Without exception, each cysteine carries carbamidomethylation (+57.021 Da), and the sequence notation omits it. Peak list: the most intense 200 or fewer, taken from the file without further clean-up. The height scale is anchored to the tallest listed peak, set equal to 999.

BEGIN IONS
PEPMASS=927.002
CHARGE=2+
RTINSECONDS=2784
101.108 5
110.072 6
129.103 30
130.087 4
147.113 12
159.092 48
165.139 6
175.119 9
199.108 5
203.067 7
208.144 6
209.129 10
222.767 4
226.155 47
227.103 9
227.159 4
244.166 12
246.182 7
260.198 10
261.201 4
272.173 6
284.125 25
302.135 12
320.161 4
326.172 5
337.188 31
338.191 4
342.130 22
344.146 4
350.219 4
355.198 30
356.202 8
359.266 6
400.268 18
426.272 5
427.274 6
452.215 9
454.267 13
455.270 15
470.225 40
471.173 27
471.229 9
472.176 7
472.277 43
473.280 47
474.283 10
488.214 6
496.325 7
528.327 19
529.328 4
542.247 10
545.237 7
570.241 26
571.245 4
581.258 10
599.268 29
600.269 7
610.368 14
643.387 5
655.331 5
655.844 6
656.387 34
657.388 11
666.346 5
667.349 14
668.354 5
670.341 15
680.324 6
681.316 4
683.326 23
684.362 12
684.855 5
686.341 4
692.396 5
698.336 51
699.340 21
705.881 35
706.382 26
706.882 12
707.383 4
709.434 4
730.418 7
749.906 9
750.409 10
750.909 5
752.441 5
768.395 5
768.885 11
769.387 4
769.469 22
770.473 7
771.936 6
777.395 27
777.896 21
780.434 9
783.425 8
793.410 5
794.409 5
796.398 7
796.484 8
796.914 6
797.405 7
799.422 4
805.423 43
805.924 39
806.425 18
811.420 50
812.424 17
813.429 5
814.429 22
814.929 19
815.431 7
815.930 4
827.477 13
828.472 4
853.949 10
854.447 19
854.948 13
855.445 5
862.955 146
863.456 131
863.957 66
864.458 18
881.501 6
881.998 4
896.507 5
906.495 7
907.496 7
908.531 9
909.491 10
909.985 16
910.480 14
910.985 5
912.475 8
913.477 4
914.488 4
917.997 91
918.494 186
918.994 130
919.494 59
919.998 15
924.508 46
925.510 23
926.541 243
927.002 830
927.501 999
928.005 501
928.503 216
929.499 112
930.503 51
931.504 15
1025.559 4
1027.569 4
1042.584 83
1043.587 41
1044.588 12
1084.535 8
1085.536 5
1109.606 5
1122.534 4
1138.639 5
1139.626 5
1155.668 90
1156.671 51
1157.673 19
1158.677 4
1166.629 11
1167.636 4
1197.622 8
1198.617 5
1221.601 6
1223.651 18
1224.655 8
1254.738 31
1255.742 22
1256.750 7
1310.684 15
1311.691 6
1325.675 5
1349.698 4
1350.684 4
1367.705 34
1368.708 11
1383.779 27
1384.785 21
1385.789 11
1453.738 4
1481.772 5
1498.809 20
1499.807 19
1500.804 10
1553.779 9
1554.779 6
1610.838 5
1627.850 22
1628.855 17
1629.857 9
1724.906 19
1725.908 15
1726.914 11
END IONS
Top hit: KPEDEVLICIQQRPK, 0.99
Modifications: only the fixed ones; Molecular formula: C80H137N23O25S; Theoretical neutral mass: 1851.9877 Da; Bond coverage: 14 of 14; Protein: Calpain-5 (CAPN5, O15484); Protein's organism: Homo sapiens; Measured neutral mass: 1851.989 Da
Annotated peaks: y1 = 147.113, y2 = 244.166, y3 = 400.268, y4 = 528.327, y5 = 656.387, y6 = 769.469, y8 = 1042.584, y9 = 1155.668, y10 = 1254.738, y11 = 1383.779, y11²⁺ = 692.396, y12 = 1498.809, y12²⁺ = 749.906, y13 = 1627.850, y13²⁺ = 814.429, y14 = 1724.906, y14²⁺ = 862.955, b2 = 226.155, b3 = 355.198, b4 = 470.225, b5 = 599.268, b6 = 698.336, b7 = 811.420, b8 = 924.508, b9 = 1084.535, b10 = 1197.622, b11 = 1325.675, b12 = 1453.738, b13²⁺ = 805.423, b14²⁺ = 853.949, y1-H2O = 129.103, y1-NH3 = 130.087, y6-NH3 = 752.441, y7-NH3 = 912.475, y8-NH3 = 1025.559, y9-NH3 = 1138.639, y12-NH3 = 1481.772, y14-NH3²⁺ = 854.447, b2-H2O = 208.144, b2-NH3 = 209.129, b3-H2O = 337.188, b4-H2O = 452.215, b5-H2O = 581.258, b6-H2O = 680.324, b6-NH3 = 681.316, b7-H2O = 793.410, b8-H2O = 906.495, b13-NH3²⁺ = 796.914, a1 = 101.108, a6 = 670.341, a7 = 783.425, a8 = 896.507, p-H2O²⁺ = 917.997, p-NH3²⁺ = 918.494, p²⁺ = 927.002, internal-PE-CO = 199.108, internal-PE = 227.103, internal-PED = 342.130, internal-DEV = 344.146, internal-PEDE = 471.173, internal-PEDEV = 570.241, internal-PEDEVL = 683.326, b2+i = 227.159, b3-H2O+i = 338.191, b3+i = 356.202, b4+i = 471.229, internal-PEDE+i = 472.176, y4+i = 529.328, internal-PEDEV+i = 571.245, b5+i = 600.269, y5+i = 657.388, b6+i = 699.340, y12²⁺+i = 750.409, y12²⁺+2i = 750.909, y6+i = 770.473, b13²⁺+i = 805.924, b13²⁺+2i = 806.425, b7+i = 812.424, b7+2i = 813.429, y13²⁺+i = 814.929, y13²⁺+2i = 815.431, y13²⁺+3i = 815.930, y14-NH3²⁺+i = 854.948, y14-NH3²⁺+2i = 855.445, y14²⁺+i = 863.456, y14²⁺+2i = 863.957, y14²⁺+3i = 864.458, b8-H2O+i = 907.496, y7-NH3+i = 913.477, y7-NH3+2i = 914.488, p-NH3²⁺+i = 918.994, p-NH3²⁺+2i = 919.494, p-NH3²⁺+3i = 919.998, b8+i = 925.510, p²⁺+i = 927.501, p²⁺+2i = 928.005, p²⁺+3i = 928.503, y8+i = 1043.587, y8+2i = 1044.588, b9+i = 1085.536, y9+i = 1156.671, y9+2i = 1157.673, y9+3i = 1158.677, b10+i = 1198.617, y10+i = 1255.742, y10+2i = 1256.750, y11+i = 1384.785, y11+2i = 1385.789, y12+i = 1499.807, y12+2i = 1500.804, y13+i = 1628.855, y13+2i = 1629.857, y14+i = 1725.908, y14+2i = 1726.914

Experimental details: Biological source: Homo sapiens. Experimental condition: material: bladder tissue; method: LC-MS/MS, Q Exactive HF. Protein cleavage by trypsin. Fragmentation was carried out by HCD.